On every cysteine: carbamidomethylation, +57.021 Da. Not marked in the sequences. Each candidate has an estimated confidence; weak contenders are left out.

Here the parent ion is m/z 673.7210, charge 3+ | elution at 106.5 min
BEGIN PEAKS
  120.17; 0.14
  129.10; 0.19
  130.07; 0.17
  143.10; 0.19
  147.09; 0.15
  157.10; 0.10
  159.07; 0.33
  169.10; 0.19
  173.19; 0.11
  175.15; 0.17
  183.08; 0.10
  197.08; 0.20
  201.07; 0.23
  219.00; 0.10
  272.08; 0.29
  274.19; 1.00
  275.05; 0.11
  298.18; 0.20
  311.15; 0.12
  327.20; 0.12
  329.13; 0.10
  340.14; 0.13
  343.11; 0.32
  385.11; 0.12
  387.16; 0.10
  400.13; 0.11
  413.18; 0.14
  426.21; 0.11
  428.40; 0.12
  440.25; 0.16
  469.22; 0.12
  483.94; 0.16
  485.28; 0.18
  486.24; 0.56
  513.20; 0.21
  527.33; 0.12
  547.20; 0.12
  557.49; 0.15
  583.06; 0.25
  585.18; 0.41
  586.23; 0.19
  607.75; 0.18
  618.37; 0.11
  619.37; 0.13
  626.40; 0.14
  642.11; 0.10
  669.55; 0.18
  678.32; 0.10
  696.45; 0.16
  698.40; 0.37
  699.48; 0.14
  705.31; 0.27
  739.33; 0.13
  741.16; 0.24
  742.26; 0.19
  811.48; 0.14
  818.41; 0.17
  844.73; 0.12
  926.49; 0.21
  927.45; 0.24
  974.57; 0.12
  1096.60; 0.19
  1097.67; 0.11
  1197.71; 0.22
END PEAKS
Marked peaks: 143.10 = b_2, 157.10 = y_1-H2O, 175.15 = y_1, 272.08 = b_3, 274.19 = y_2, 343.11 = b_4, 469.22 = y_4-NH3, 485.28 = a_6, 486.24 = y_4, 513.20 = b_6, 547.20 = b_12++, 585.18 = y_5, 586.23 = y_5 13C, 626.40 = b_7, 698.40 = y_6, 699.48 = y_6 13C, 811.48 = y_7, 926.49 = y_8, 974.57 = y_19++, 1096.60 = y_10, 1097.67 = y_10 13C, 1197.71 = y_11
Putative IDs:
1. AAEAIGIPVTGIDLLVPDVR, high, 99%
Calculated mass: 2018.1412 Da
Precursor mass error: -0.0 ppm
Matched intensity: 46%
Backbone bonds with an ion: 15 of 19
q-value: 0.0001

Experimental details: The sample was prepared from Mycolicibacterium smegmatis. The sample: material: whole cells; medium: Middlebrook 7H9; time: mid-exponential phase (OD600 0.8); genotype: nagA deletion mutant. Proteins were digested with trypsin. Spectra were acquired on Orbitrap Fusion. Low-resolution MS/MS; allow 0.5 m/z on fragment masses.